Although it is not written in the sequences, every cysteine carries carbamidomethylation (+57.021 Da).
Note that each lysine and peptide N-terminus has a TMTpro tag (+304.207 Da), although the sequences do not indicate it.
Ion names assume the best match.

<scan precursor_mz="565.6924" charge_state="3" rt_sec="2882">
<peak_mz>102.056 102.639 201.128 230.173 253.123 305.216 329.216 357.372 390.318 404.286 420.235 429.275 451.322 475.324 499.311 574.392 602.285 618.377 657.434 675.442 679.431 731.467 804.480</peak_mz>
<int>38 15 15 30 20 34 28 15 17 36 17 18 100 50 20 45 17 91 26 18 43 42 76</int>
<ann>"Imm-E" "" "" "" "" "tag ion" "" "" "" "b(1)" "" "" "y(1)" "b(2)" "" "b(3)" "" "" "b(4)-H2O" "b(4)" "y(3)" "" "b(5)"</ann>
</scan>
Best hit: VAVTEVIDLK, probability 99%
Calculated mass: 1694.0475 Da
Mass error: +4.6 ppm
Matched intensity: 57%
Backbone bonds with an ion: 7 of 9
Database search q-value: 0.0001
Source protein: Protein bicaudal D homolog 1 (Bicd1, Q8BR07)
Precursor neutral mass: 1694.055 Da
Residues the ladder does not order: V6-I7, D8-L9

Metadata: The sample comes from Mus musculus. Proteins were subjected to digestion with trypsin. Spectra from Orbitrap Fusion Lumos.